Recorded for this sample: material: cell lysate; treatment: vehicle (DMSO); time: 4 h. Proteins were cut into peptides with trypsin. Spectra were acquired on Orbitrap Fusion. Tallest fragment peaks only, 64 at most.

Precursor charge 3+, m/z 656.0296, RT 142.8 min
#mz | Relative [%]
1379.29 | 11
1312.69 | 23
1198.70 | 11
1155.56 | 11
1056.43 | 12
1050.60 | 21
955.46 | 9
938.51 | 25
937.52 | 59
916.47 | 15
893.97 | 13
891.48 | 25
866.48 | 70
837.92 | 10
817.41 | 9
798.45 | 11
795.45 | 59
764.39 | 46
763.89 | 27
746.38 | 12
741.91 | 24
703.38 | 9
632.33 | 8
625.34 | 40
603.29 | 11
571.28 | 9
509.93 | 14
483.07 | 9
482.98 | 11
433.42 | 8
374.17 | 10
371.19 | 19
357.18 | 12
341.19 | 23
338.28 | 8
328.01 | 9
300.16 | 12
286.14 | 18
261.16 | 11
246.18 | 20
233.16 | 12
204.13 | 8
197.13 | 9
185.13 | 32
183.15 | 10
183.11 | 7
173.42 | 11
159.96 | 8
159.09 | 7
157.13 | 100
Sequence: AIADLGIDFLAAGIGNIHGK (0.98)
Calculated monoisotopic mass: 1965.0684 Da
Precursor mass error: -0.7 ppm
Identified fragments: a2 157.13 | b2 185.13 | y2 204.13 | FL-CO internal 233.16 | FL internal 261.16 | DLG internal 286.14 | IAD internal 300.16 | y3 341.19 | ADLG internal 357.18 | b4 371.19 | y6 625.34 | y15(2+) 741.91 | y8 795.45 | y16(2+) 798.45 | y9 866.48 | y18(2+) 891.48 | b9 916.47 | y10 937.52 | y11 1050.60 | y13 1312.69